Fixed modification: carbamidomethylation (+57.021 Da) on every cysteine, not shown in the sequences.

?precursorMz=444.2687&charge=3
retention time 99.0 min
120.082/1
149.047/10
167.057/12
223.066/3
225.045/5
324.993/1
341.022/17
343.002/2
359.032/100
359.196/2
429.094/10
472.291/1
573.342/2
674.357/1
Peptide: FVEGLIVTLSPR, tentative
Peak assignments: 120.082 F immonium, 472.291 y4, 573.342 y5

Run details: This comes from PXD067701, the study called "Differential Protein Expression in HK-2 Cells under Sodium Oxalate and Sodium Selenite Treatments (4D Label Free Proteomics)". The origin of the sample is Homo sapiens. Experimental condition: strain: HK-2; material: cells. Digestion: trypsin. Spectra were recorded on Q Exactive using HCD fragmentation.